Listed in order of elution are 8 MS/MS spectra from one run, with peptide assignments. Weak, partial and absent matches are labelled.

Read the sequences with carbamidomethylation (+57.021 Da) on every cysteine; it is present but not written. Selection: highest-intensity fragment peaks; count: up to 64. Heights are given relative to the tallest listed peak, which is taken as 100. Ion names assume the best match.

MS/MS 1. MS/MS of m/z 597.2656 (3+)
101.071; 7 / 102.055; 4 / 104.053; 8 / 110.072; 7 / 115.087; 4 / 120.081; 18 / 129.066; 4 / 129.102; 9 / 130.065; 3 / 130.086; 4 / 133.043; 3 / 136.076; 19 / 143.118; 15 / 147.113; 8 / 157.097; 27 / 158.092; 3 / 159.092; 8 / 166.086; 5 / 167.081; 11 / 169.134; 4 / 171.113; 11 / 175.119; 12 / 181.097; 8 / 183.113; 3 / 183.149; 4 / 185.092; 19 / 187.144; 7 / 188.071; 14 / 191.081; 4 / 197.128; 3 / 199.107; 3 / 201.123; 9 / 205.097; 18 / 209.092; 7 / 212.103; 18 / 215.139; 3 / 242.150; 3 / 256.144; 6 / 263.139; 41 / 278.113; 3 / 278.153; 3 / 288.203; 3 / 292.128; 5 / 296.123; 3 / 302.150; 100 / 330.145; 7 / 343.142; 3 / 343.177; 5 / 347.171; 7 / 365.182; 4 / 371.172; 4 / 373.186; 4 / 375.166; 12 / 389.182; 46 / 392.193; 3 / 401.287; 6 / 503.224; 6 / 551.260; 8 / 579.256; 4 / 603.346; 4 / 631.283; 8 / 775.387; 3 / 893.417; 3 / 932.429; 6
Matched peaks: nothing assigned
ID: unassigned

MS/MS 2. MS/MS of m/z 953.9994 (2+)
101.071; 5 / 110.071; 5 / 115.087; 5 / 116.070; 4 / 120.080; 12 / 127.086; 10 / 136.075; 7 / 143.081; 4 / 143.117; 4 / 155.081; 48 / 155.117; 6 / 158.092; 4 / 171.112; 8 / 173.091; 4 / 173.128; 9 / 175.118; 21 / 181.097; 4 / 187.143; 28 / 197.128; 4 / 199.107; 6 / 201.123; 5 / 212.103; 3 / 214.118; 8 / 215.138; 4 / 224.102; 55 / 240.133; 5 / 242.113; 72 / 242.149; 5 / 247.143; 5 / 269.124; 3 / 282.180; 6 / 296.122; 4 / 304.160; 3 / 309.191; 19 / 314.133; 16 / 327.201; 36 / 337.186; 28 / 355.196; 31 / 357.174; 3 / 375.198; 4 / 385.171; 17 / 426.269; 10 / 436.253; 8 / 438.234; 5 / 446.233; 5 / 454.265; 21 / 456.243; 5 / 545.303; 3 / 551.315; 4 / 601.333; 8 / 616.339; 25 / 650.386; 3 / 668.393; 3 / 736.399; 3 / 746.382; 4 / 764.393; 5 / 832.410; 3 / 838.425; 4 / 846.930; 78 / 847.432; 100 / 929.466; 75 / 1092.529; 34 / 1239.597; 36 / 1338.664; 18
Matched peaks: {"y1 +R": 175.118, "y2 +E": 304.160, "y3 +A": 375.198, "y4 +A": 446.233, "y5 +V": 545.303, "y6 +A": 616.339, "y8 +TD": 832.410, "y9 +P": 929.466, "y10 +Y": 1092.529, "y11 +F": 1239.597, "y12 +V": 1338.664, "y16^2+": 846.930, "b2 +TI": 215.138, "b5 +PGS": 456.243, "b7 +IV": 668.393, "y1-NH3": 158.092, "b2-H2O": 197.128, "b5-H2O": 438.234, "b6-H2O": 551.315, "b7-H2O": 650.386, "a2": 187.143, "PGS-H2O internal": 224.102, "PGS internal": 242.113, "AVA internal": 242.149, "PTD-H2O internal": 296.122, "PTD internal": 314.133, "IPGS internal": 355.196, "DAVA internal": 357.174, "PTDA internal": 385.171, "PGSIV internal": 454.265, "PGSIVF internal": 601.333, "F immonium": 120.080, "Y immonium": 136.075, "y16^2+ M+1": 847.432}
ID: TIPGSIVFYPTDAVAAER
Posterior probability: 99%
Share of listed intensity explained: 72%; Backbone bonds with an ion: 13 of 17

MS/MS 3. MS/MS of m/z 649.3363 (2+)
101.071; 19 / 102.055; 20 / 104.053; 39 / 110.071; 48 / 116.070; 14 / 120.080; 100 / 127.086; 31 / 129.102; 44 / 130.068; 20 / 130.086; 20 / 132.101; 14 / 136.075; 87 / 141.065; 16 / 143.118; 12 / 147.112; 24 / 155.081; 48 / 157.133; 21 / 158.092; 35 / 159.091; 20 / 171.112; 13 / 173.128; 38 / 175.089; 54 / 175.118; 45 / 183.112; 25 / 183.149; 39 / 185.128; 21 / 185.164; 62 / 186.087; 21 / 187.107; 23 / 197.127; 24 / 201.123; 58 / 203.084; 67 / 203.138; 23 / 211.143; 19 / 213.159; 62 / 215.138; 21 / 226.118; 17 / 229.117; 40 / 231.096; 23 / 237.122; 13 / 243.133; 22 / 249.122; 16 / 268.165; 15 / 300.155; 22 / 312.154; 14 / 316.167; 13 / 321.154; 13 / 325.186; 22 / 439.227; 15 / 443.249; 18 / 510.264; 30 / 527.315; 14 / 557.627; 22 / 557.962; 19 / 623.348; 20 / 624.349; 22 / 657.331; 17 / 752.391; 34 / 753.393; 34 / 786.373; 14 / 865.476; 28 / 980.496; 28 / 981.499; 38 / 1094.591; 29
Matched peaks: {"y1 +R": 175.118, "y3 +TY": 439.227, "y4 +A": 510.264, "y5 +F": 657.331, "y6 +E": 786.373, "b2 +GP": 155.081, "b3 +L": 268.165, "y1-NH3": 158.092, "y2-NH3": 321.154, "a2": 127.086, "E immonium": 102.055, "M immonium": 104.053, "F immonium": 120.080, "Y immonium": 136.075}
ID: GPLMLEFATYR
Posterior probability: 95%
Share of listed intensity explained: 27%; Backbone bonds with an ion: 7 of 10

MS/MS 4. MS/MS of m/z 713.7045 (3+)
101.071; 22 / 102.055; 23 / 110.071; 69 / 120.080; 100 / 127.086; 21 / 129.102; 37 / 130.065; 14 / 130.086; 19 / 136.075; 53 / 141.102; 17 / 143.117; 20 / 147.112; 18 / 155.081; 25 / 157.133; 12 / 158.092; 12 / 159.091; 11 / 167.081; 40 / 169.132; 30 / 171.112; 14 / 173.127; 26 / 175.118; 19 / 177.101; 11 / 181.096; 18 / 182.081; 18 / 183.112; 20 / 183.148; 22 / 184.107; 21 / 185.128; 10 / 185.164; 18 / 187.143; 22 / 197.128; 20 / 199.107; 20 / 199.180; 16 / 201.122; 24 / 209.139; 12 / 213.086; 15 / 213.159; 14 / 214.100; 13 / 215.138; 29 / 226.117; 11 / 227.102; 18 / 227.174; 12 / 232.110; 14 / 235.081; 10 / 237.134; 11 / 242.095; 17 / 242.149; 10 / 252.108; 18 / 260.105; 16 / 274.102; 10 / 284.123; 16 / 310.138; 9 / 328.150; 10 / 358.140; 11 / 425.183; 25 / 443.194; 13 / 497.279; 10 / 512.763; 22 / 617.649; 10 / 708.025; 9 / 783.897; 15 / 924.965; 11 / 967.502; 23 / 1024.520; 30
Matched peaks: {"y1 +K": 147.112, "y4 +NHV": 497.279, "y8": 967.502, "y9 +G": 1024.520, "y9^2+": 512.763, "y15^2+": 783.897, "b2 +QM": 260.105, "y1-H2O": 129.102, "y1-NH3": 130.086, "b2-H2O": 242.095, "b4-NH3": 443.194, "a1": 101.071, "a2": 232.110, "prec-NH3^3+": 708.025, "TGD internal": 274.102, "GPE internal": 284.123, "PEM internal": 358.140, "E immonium": 102.055, "H immonium": 110.071}
ID: QMVTLLTGDGVGPEMINHVK
Posterior probability: 90%
Share of listed intensity explained: 31%; Backbone bonds with an ion: 6 of 19

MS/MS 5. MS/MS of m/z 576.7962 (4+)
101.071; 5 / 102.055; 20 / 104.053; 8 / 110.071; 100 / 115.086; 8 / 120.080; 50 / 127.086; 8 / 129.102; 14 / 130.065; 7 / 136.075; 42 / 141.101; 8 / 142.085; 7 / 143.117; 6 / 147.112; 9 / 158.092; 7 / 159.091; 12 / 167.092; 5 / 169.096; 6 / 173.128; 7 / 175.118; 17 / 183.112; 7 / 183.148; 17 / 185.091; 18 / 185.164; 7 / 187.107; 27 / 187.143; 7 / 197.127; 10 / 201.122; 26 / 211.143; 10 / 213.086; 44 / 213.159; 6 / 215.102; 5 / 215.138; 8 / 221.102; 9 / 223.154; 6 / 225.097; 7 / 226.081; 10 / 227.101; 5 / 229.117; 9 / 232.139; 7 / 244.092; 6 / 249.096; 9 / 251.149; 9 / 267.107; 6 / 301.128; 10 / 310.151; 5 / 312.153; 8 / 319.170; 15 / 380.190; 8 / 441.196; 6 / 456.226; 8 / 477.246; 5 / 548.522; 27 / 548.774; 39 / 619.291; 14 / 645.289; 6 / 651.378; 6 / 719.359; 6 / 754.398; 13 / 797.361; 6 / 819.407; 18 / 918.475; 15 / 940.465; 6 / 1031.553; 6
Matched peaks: {"y1 +R": 175.118, "y2 +G": 232.139, "y3 +S": 319.170, "y4 +H": 456.226, "y5 +Y": 619.291, "y5^2+": 310.151, "y7 +TV": 819.407, "y8 +V": 918.475, "y9 +L": 1031.553, "y13^2+": 754.398, "y16^2+ +ENE": 940.465, "y19^4+ +PDV": 548.522, "b2 +IP": 211.143, "b7": 797.361, "y1-NH3": 158.092, "a2": 183.148, "PDV internal": 312.153, "IEH internal": 380.190, "PDVE internal": 441.196, "PIEH internal": 477.246, "E immonium": 102.055, "H immonium": 110.071, "Y immonium": 136.075, "y19^4+ M+1": 548.774}
ID: IPDVENEPIEHLVTVYHSGR
Posterior probability: 99%
Share of listed intensity explained: 50%; Backbone bonds with an ion: 12 of 19

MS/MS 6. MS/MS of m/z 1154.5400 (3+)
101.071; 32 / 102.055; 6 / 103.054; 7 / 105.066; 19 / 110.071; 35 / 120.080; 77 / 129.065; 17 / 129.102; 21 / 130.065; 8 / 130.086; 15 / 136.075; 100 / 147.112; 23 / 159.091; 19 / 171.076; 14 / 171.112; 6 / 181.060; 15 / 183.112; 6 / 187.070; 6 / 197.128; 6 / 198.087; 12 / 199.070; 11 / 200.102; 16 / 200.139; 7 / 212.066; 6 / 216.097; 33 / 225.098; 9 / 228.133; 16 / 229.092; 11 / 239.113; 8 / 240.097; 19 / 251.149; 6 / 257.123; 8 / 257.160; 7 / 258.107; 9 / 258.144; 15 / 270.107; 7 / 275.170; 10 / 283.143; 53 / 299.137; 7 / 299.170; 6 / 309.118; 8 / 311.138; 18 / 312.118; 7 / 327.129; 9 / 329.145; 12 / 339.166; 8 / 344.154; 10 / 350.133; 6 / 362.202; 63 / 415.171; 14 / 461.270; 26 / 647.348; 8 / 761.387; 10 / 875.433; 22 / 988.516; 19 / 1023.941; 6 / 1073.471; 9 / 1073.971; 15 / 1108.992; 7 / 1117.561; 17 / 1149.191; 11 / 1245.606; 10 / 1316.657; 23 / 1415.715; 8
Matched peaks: {"y1 +K": 147.112, "y2 +Q": 275.170, "y3 +S": 362.202, "y4 +V": 461.270, "y5 +W": 647.348, "y6 +N": 761.387, "y7 +N": 875.433, "y8 +I": 988.516, "y9 +E": 1117.561, "y10 +Q": 1245.606, "y11 +A": 1316.657, "y12 +V": 1415.715, "b2 +FY": 311.138, "b17^2+": 1023.941, "b18^2+ +V": 1073.471, "b19^2+ +A": 1108.992, "y1-H2O": 129.102, "y1-NH3": 130.086, "y2-H2O": 257.160, "y2-NH3": 258.144, "a2": 283.143, "VA internal": 171.112, "GE internal": 187.070, "QS-H2O internal": 198.087, "AQ internal": 200.102, "QV-CO internal": 200.139, "QS internal": 216.097, "HS internal": 225.098, "QV internal": 228.133, "NN internal": 229.092, "EQ-H2O internal": 240.097, "LH internal": 251.149, "QQ internal": 257.123, "EQ internal": 258.107, "QVA internal": 299.170, "AQE internal": 329.145, "QSQ internal": 344.154, "YGE internal": 350.133, "NNW internal": 415.171, "Q immonium": 101.071, "E immonium": 102.055, "H immonium": 110.071, "F immonium": 120.080, "Y immonium": 136.075, "W immonium": 159.091, "b18^2+ M+1": 1073.971}
ID: FYYGETLHSFSNEQSQQVAQEINNWVSQK
Posterior probability: 90%
Share of listed intensity explained: 83%; Backbone bonds with an ion: 13 of 28

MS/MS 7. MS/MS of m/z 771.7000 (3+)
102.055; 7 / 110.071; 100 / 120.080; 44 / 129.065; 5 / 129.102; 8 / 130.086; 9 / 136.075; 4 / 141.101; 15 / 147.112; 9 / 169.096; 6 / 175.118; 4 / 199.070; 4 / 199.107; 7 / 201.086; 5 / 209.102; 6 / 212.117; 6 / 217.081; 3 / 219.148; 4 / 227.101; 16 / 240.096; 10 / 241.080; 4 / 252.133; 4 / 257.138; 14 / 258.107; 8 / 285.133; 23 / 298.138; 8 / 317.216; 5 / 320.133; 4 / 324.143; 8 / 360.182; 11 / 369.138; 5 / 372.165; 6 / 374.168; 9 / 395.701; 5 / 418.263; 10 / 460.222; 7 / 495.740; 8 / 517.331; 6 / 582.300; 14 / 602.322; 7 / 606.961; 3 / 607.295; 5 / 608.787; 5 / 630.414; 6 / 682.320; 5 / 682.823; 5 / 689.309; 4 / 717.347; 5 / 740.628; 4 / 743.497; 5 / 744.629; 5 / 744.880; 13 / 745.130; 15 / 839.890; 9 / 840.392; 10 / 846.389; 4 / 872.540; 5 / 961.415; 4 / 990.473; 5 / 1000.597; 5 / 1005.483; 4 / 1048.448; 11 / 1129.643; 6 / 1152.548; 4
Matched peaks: {"y1 +R": 175.118, "y5": 602.322, "y6 +D": 717.347, "y7 +E": 846.389, "y8 +D": 961.415, "y9 +S": 1048.448, "b9": 1005.483, "b10 +F": 1152.548, "y4-H2O^2+": 257.138, "b2-NH3": 227.101, "E immonium": 102.055, "F immonium": 120.080}
ID: DKLSDVFAEFISDEDAENLR
Posterior probability: 90%
Share of listed intensity explained: 21%; Backbone bonds with an ion: 8 of 19

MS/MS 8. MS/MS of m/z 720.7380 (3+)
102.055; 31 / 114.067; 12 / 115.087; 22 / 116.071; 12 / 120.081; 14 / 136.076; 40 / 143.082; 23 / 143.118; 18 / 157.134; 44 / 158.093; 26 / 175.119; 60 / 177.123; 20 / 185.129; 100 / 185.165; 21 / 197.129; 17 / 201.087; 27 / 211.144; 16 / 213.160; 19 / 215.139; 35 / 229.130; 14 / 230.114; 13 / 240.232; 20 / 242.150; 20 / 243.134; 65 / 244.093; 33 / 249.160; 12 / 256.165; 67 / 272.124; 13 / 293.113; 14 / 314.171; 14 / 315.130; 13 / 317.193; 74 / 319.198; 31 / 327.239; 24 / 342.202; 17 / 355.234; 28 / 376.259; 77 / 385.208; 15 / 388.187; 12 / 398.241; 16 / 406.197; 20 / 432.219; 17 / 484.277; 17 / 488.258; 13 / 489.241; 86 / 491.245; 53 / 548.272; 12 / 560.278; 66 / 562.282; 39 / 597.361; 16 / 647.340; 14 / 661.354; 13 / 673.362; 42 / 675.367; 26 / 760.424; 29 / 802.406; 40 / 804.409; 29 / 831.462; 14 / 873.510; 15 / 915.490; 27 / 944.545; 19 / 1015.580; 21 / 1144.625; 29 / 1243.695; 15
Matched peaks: nothing assigned
ID: no peptide assigned

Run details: organism=Brugia malayi. Worm lysis in SDS/DTT, FASP trypsin digestion, optional Fbs1-GYR N-glycopeptide enrichment, PNGase F deglycosylation in 18O water; nanoLC C18 (Aurora 25 cm) 180 min gradient, Q Exactive, top-10 stepped-energy HCD, technical triplicates. The sample: material: microfilariae; time: microfilariae; treatment: PNGase F deglycosylation in 18O water; extract: total tryptic peptides (no enrichment). Cleaved with trypsin. Instrument used: Q Exactive. Fragmentation used: HCD.